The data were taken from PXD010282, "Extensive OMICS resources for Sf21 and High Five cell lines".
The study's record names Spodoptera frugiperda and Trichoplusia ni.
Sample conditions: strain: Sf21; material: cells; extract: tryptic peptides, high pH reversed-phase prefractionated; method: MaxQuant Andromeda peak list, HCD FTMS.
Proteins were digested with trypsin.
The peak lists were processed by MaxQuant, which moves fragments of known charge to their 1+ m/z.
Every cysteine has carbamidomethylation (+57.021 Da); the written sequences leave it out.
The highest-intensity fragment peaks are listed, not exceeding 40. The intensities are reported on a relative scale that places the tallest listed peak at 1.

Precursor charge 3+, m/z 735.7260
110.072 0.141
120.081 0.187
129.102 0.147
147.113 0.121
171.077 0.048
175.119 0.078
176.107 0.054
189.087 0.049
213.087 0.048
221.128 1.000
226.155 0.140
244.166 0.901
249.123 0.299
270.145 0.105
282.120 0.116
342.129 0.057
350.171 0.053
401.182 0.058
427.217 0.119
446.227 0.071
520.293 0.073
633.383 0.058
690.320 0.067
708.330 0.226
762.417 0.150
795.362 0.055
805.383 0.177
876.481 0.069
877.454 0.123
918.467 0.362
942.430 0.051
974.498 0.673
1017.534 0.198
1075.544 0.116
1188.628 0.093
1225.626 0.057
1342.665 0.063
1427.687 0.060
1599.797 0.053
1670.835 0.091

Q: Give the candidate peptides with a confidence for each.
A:
  SGHPTLDPLVLTPDEIMTIR (very strong)

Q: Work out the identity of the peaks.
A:
Imm-H	110.07
y1	175.12
internal DP	213.09
b3	282.12
internal PDE	342.13
internal PTLD	427.22
y4	520.29
b7-18	690.32
b7	708.33
y6	762.42
b8	805.38
b9	918.47
y8	974.50
b10	1017.53
y9	1075.54
y10	1188.63

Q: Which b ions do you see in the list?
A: b3, b7, b8, b9 and b10.

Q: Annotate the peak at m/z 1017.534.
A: The ion b10 accounts for m/z 1017.534: the first 10 residues (SGHPTLDPLV), charge 1+.

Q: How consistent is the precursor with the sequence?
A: The computed m/z is 735.7243; the error is therefore +2.3 ppm.